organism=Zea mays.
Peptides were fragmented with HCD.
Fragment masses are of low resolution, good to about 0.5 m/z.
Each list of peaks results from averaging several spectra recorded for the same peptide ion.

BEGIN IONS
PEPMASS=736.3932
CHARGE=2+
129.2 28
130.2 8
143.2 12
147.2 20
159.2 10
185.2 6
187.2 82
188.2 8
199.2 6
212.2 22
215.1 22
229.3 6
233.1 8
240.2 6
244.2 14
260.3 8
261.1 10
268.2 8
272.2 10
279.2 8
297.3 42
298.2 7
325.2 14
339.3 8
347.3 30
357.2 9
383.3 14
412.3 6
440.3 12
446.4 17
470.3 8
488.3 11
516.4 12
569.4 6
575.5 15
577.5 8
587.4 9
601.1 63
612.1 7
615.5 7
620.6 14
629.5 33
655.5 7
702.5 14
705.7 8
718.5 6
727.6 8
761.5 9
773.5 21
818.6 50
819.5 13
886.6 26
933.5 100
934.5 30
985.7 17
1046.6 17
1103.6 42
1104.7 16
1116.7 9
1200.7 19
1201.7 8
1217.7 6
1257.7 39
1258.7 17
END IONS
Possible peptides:
  TLGPGIDGWEVSLK, probability 0.99
Chemical formula: C67H106N16O21; Theoretical neutral mass: 1470.7718 Da; Bond coverage: 12 of 13; Order not fixed by the main ion series: T1-L2
Peak annotations:
129.2	y1-H2O
147.2	y1
159.2	immonium W
187.2	a2
215.1	b2
244.2	a3
260.3	y2
272.2	b3
347.3	y3
446.4	y4
575.5	y5
601.1	y11 2+
620.6	y12-H2O 2+
629.5	y12 2+
727.6	precursor-H2O 2+
761.5	y6
818.6	y7
819.5	y7 M+1
933.5	y8
934.5	y8 M+1
1046.6	y9
1103.6	y10
1104.7	y10 M+1
1200.7	y11
1201.7	y11 M+1
1257.7	y12
1258.7	y12 M+1